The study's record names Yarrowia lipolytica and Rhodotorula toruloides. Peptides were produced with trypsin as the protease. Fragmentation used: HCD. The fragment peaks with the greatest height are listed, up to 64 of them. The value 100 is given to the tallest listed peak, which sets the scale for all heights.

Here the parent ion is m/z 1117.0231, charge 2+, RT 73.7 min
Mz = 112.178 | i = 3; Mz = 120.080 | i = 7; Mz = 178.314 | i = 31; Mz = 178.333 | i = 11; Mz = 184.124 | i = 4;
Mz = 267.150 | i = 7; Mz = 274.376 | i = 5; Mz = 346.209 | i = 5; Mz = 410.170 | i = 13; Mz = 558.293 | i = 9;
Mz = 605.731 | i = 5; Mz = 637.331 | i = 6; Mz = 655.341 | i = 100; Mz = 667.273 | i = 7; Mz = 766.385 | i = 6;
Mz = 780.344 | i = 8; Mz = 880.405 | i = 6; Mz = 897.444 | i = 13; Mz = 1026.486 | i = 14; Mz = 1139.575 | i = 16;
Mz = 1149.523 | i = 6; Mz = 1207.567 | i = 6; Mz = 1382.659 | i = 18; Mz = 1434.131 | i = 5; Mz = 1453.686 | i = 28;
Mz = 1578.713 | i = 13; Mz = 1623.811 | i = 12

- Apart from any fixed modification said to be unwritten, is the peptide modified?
  None to report.

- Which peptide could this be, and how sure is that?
  FFDAEGLADQLENQPPDAQK [near certain]

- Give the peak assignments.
  immonium F	120.080
a2	267.150
y3	346.209
b3	410.170
y5	558.293
y6-H2O	637.331
y6	655.341
b6	667.273
y8	897.444
y9	1026.486
y10	1139.575
b11	1207.567
y12	1382.659
y13	1453.686
b14	1578.713
y15	1623.811

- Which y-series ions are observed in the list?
  y3, y5, y6, y8, y9, y10, y12, y13 and y15.